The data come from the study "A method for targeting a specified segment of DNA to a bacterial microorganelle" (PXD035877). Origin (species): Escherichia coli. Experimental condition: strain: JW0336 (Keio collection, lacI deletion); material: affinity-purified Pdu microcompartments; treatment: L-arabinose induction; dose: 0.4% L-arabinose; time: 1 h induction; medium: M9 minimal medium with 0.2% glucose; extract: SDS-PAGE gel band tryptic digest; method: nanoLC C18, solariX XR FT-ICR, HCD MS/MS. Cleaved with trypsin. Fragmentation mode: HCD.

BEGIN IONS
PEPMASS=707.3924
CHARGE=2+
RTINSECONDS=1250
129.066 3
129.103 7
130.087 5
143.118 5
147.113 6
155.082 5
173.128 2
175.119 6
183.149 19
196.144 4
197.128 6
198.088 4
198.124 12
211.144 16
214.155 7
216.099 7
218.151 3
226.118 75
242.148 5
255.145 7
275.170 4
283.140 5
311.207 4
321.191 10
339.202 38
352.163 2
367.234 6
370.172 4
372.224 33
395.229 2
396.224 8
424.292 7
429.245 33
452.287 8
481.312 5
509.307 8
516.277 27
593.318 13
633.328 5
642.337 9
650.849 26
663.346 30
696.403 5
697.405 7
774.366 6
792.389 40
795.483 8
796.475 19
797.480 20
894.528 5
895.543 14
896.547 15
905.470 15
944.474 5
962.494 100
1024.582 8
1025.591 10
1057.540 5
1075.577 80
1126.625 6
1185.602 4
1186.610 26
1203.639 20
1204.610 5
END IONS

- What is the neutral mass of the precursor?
  (m/z − 1.00728) × 2 = 1412.770 Da.

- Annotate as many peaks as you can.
  y1	147.113
y2	218.151
y3	275.170
y4	372.224
y5	429.245
y6	516.277
y7	663.346
y8	792.389
y9	905.470
y10	962.494
y11	1075.577
y12	1203.639
y13^2	650.849
b2	211.144
b3	339.202
b4	452.287
b5	509.307
y1-H2O	129.103
y1-NH3	130.087
y12-NH3	1186.610
y12-H2O^2	593.318
y13-NH3^2	642.337
b3-H2O	321.191
a2	183.149
a3	311.207
a4	424.292
a5	481.312
int. GA	129.066
int. GP	155.082
int. PQ-CO	198.124
int. QL-CO	214.155
int. PQ	226.118
int. QL	242.148
int. GPGA	283.140
int. PQLG	396.224

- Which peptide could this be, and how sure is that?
  LPQLGIEFSGPGAK
Assignment confidence: 99%
Alternatives: n/a

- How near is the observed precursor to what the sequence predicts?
  We calculate m/z 707.3905, so the error is +2.7 ppm.

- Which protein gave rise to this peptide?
  Stringent starvation protein A (sspA, P0ACA5), residues 168 to 181.

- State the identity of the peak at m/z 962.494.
  The peak at m/z 962.494 is y10: the last 10 residues (GIEFSGPGAK), charge 1+.